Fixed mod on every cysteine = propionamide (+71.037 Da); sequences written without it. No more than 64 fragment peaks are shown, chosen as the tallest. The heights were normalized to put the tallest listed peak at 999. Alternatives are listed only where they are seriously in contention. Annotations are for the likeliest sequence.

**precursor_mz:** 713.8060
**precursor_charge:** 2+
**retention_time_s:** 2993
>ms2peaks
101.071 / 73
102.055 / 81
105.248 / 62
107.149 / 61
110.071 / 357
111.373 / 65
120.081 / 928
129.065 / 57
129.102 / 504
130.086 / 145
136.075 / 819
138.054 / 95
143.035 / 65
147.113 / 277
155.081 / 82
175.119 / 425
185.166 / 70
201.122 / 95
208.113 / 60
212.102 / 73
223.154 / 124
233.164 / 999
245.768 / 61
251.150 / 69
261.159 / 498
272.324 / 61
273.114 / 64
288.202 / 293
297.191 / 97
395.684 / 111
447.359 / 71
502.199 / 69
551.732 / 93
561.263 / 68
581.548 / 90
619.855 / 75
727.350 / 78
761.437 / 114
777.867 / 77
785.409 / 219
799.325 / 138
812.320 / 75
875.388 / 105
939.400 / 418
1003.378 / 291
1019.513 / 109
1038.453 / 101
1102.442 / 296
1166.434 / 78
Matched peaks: y1 at 147.11, y7 at 799.33, y9 at 1003.38, y9²⁺ at 502.20, y10 at 1166.43, b2 at 261.16, y1-H2O at 129.10, y1-NH3 at 130.09, y5-CH4SO at 561.26, y10-CH4SO at 1102.44, a2 at 233.16, imm E at 102.06, imm F at 120.08, imm Y at 136.08
Best hit: LFYGM[+15.9949]SSEM[+15.9949]AMK, 0.55; LFYGM[+15.9949]SSEMAM[+15.9949]K, 0.30
The doubt is over which residue is modified.
Protein: GMP reductase 2 (GMPR2, Q9P2T1)
Taxon: Homo sapiens
Neutral mass: 1425.597 Da

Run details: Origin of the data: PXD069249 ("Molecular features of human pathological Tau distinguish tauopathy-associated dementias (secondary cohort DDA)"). Sampled organism(s): Homo sapiens. Sample details: material: brain tissue, Brodmann area 39; extract: sarkosyl-insoluble fraction; clinical group: corticobasal degeneration. Digestion: trypsin. Spectra from Q Exactive HF, fragmentation method HCD.